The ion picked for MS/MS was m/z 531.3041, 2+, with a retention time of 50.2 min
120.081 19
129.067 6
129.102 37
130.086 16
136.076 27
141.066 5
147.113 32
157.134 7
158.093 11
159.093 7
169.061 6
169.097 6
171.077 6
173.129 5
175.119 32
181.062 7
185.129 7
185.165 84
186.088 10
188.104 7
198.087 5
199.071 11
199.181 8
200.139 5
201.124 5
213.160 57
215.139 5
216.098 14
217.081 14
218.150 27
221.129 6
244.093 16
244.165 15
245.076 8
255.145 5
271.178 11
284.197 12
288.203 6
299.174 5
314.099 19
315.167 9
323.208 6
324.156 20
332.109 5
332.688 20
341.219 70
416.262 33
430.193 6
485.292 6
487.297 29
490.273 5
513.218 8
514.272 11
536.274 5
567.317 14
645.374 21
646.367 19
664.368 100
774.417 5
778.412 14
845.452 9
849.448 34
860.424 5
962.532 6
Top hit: VLANPPEPPK (0.99)
Modifications: none; Chemical formula: C49H80N12O14; Calculated mass: 1060.5917 Da; Precursor error: +1.8 ppm; Cleavages seen: 8 of 9; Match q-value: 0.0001; Neutral mass: 1060.594 Da
Matched peaks:
y1 147.113
y2 244.165
y3 341.219
y5 567.317
y6 664.368
y6^2 332.688
y7 778.412
y8 849.448
y9 962.532
b2 213.160
b3 284.197
y1-18 129.102
y1-17 130.086
y3-18 323.208
a2 185.165
internal LA-28 157.134
internal AN-28 158.093
internal LA 185.129
internal AN 186.088
internal LAN 299.174
internal PPE 324.156

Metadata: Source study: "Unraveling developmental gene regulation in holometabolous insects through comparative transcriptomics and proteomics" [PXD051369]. The sample was taken from Bombyx mori. Conditions of this sample: material: whole animal; time: egg, freshly laid (white); stage: egg. Digestion of the proteins employed trypsin. Precursors were fragmented using HCD; instrument: Orbitrap Exploris 480.